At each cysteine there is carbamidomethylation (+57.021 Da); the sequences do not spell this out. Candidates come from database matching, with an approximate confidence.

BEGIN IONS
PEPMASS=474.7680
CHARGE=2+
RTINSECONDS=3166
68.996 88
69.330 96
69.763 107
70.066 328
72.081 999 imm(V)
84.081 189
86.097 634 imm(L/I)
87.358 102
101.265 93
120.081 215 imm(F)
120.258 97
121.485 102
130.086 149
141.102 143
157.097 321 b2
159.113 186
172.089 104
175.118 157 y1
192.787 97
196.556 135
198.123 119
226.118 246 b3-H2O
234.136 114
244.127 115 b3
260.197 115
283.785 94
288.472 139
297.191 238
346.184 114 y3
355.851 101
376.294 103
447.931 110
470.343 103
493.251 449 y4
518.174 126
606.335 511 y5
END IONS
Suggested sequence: VGSVIFGNR (0.99)
PTMs: none
Calculated monoisotopic mass: 947.5189 Da
Mass error: +2.7 ppm
Bonds covered: 6 of 8
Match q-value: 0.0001
Protein: Pyridoxal phosphate homeostasis protein (PLPBP, A0A671TTM1)
Position in protein: 241-249
Neutral mass: 947.521 Da
Residues whose order the peaks leave open: V1-G2, G7-N8

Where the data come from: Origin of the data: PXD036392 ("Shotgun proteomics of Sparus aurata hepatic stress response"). Sample source (organism): Sparus aurata. The sample: material: liver; trial: overcrowding; time: 54 days. Proteolysis: trypsin. Tandem mass spectra were obtained on Q Exactive.